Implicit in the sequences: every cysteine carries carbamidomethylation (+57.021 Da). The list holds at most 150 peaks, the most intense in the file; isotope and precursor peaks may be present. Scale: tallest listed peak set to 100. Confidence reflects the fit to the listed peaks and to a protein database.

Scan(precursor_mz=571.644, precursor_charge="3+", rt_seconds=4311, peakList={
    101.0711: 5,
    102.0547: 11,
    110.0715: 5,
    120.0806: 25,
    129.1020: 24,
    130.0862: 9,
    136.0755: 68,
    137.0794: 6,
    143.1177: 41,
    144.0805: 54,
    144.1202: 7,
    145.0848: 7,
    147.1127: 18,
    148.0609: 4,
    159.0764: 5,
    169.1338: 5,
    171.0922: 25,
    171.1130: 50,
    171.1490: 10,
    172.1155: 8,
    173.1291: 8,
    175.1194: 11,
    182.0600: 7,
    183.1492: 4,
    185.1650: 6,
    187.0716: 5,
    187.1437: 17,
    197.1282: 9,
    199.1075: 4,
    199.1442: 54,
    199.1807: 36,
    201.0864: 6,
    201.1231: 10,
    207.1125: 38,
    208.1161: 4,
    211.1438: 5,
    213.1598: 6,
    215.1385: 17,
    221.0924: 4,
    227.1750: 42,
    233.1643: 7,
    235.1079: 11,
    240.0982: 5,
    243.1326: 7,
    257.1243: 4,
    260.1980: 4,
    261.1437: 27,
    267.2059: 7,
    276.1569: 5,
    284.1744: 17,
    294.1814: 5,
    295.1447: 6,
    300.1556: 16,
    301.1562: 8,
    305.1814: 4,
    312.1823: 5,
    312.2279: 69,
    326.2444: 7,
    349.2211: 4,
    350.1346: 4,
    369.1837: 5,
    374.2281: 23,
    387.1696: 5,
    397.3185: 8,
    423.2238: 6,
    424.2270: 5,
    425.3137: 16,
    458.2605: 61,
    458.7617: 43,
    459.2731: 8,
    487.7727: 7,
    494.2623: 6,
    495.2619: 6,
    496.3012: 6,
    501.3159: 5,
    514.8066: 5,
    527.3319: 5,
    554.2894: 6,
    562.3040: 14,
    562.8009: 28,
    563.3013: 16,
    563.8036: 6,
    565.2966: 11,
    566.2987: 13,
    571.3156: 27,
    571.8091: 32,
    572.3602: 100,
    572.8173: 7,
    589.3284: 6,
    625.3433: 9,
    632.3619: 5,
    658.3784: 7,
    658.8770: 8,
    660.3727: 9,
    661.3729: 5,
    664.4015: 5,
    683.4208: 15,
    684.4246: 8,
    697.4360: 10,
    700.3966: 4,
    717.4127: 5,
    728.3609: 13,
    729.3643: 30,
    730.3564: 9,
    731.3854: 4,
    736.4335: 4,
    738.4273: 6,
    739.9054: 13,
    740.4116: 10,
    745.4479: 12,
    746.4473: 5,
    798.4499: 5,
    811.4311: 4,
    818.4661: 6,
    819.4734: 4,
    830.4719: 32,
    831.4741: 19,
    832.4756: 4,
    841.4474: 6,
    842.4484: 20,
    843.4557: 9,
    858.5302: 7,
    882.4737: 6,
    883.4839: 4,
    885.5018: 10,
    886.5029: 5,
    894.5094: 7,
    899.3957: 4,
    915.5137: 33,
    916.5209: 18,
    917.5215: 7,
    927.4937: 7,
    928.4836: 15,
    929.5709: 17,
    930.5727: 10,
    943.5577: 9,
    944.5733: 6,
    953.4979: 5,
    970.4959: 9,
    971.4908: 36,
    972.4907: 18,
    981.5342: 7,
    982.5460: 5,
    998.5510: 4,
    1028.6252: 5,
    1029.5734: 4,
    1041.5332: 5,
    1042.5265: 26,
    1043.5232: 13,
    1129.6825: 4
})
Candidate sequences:
#1 AYYGETVAILEEKVK | 0.90
Monoisotopic mass: 1711.9033 Da
Bond coverage: 9 of 14
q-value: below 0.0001
Residues the ladder does not order: A1-Y2, G4-E5, E11-V14
Identified fragments: 136.08: imm(Y), 207.11: a(2), 129.10: y(1)-H2O, 147.11: y(1), 929.57: y(8), 739.91: y(13) 2+, 745.45: y(6), 235.11: b(2), 102.05: imm(E), 740.41: y(13) 2+ isotope, 930.57: y(8) isotope, 130.09: y(1)-NH3, 658.88: y(12) 2+ isotope, 858.53: y(7), 658.38: y(12) 2+, 137.08: imm(Y) isotope, 632.36: y(5), 1028.63: y(9), 746.45: y(6) isotope, 1129.68: y(10), 208.12: a(2) isotope
Probable co-eluting peptide: VAELYAAFEK (2+), giving 171.11: b(2), 276.16: y(2), 300.16: b(3), 423.22: y(3), 494.26: y(4), 565.30: y(5), 728.36: y(6), 841.45: y(7), 1041.53: y(9)

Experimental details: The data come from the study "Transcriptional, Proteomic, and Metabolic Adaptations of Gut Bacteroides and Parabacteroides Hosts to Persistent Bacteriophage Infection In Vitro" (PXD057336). Digestion of the proteins employed trypsin. Fragmentation by HCD; spectra measured on Orbitrap Exploris 480.